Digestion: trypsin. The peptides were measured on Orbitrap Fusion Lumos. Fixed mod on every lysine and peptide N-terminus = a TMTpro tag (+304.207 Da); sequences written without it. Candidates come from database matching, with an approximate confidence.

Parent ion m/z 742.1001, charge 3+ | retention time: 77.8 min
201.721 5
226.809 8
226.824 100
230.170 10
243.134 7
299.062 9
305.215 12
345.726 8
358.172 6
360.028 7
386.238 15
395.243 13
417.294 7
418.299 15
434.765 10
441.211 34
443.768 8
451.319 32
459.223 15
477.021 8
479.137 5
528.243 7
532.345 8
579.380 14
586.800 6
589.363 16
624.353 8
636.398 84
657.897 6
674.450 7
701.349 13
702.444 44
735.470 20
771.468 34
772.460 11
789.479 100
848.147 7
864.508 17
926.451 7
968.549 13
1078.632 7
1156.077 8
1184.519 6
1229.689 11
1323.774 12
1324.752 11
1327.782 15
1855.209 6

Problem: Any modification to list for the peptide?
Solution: No reportable modification.

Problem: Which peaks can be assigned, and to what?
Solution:
789.479 b5
636.398 y3
702.444 b4
771.468 b5-H2O
451.319 y1
735.470 y4
864.508 y5
589.363 b3
459.223 int. PPYT
418.299 b1
579.380 y2
701.349 int. PPYTIE
305.215 intact tag
1229.689 b9-H2O
772.460 b5-NH3
532.345 b2
674.450 a4
1078.632 y7
243.134 int. IE

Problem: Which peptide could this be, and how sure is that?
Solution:
- LNGISPPYTIEVGQK, probability 0.99